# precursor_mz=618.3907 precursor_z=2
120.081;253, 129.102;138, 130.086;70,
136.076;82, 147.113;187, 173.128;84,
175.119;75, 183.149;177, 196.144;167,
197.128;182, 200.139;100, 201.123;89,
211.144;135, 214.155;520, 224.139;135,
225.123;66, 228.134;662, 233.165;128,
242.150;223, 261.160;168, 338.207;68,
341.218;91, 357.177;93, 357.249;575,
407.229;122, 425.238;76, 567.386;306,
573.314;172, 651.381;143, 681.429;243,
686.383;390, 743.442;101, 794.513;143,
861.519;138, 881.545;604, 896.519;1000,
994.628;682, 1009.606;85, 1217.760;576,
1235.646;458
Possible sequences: {"QIISLNPLPLK": 0.99}
Molecular formula: C58H102N14O15 | Theoretical neutral mass: 1234.7649 Da | Precursor mass error: +1.6 ppm | Order taken from the database: Q1-I2, P7-L8, P9-L10
Peaks accounted for: 147.113 y(1), 357.249 y(3), 567.386 y(5), 681.429 y(6), 341.218 y(6) 2+, 794.513 y(7), 881.545 y(8), 994.628 y(9), 242.150 b(2), 129.102 y(1)-H2O, 130.086 y(1)-NH3, 224.139 b(2)-H2O, 225.123 b(2)-NH3, 338.207 b(3)-NH3, 425.238 b(4)-NH3, 651.381 b(6)-H2O, 861.519 b(8)-H2O, 214.155 a(2), 173.128 IS-CO internal, 183.149 PL-CO internal, 200.139 LN-CO internal, 201.123 IS internal, 211.144 PL internal, 228.134 LN internal

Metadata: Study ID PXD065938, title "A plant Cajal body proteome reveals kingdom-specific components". Sample origin: Nicotiana benthamiana. Digest: trypsin. Note that fragments of known charge are reported as if singly charged.